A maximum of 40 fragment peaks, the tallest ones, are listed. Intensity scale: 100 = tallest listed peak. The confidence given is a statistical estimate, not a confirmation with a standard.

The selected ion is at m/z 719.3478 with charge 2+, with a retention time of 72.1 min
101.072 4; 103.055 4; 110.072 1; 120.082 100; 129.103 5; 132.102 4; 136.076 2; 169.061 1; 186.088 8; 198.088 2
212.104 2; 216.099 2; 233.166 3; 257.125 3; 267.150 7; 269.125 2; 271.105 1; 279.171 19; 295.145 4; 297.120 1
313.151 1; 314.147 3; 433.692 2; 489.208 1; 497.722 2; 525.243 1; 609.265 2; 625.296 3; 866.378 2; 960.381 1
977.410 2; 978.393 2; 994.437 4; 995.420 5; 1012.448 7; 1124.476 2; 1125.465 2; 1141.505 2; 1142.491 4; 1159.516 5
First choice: ANAGPNTNGSQFFI 99%
Mods: none | Formula: C63H92N18O21 | Theoretical neutral mass: 1436.6684 Da | Precursor neutral mass: 1436.681 Da | Order not shown by the fragments: A1-N2, P5-N6, T7-Q11
Fragment matches: 101.072 is imm. Q; 120.082 is imm. F; 132.102 is y1; 169.061 is b2-NH3; 186.088 is b2; 198.088 is int(NT-H2O); 212.104 is int(PN); 216.099 is int(NT); 257.125 is b3; 267.150 is int(FF-CO); 269.125 is int(GPN); 279.171 is y2; 295.145 is int(FF); 297.120 is b4-NH3; 313.151 is int(PNT); 314.147 is b4; 525.243 is b6; 609.265 is b7-NH3; 866.378 is b10-H2O; 994.437 is b11-H2O; 995.420 is b11-NH3; 1012.448 is b11; 1141.505 is b12-H2O; 1142.491 is b12-NH3; 1159.516 is b12

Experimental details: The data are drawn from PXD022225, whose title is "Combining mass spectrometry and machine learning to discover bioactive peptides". Sample organism: Mus musculus. Experimental condition: material: brain; strain: C57BL/KS; genotype: Lepr db/+; health: lean control; time: age 15 weeks. No digest: the peptides were measured without adding a protease. Fragmentation: HCD.